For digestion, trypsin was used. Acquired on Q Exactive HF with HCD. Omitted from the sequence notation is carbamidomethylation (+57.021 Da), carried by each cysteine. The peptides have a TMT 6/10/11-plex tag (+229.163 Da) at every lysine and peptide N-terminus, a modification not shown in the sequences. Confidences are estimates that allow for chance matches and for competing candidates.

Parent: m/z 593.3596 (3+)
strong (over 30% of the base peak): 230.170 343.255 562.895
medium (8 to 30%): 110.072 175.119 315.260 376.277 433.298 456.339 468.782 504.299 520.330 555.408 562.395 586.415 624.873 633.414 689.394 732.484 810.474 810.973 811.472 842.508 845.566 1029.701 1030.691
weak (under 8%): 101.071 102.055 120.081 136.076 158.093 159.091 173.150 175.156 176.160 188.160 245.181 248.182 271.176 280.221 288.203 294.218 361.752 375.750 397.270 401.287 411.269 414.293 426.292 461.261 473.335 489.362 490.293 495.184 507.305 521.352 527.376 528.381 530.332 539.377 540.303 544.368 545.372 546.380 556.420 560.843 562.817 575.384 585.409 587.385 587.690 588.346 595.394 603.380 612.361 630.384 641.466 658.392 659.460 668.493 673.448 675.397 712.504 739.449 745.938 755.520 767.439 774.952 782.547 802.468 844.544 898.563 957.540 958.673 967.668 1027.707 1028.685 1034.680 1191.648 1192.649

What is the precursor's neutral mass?
1777.057 Da; that is (m/z − 1.00728) times 3.

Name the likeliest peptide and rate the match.
KYADALQEIIR
Assignment confidence: 99%

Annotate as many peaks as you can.
m/z 175.119: y1
m/z 288.203: y2
m/z 401.287: y3
m/z 530.332: y4
m/z 658.392: y5
m/z 842.508: y7
m/z 957.540: y8
m/z 1191.648: y10
m/z 294.218: b1^2
m/z 375.750: b2^2
m/z 411.269: b3^2
m/z 468.782: b4^2
m/z 504.299: b5^2
m/z 560.843: b6^2
m/z 624.873: b7^2
m/z 689.394: b8^2
m/z 745.938: b9^2
m/z 158.093: y1-17
m/z 271.176: y2-17
m/z 732.484: b2-18
m/z 587.690: prec-17^3
m/z 101.071: Q immonium
m/z 102.055: E immonium
m/z 136.076: Y immonium
m/z 230.170: whole tag
m/z 1192.649: y10 iso1

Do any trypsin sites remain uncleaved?
Yes; the enzyme missed 1, after K1.

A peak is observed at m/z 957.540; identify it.
Ion y8 is the peak at m/z 957.540: the last 8 residues (DALQEIIR), charge 1+.

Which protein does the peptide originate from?
Sulfide:quinone oxidoreductase, mitochondrial (Sqor, A0A9K3Y7D1), residues 241 to 251; it is shared, with other genes numbering 1.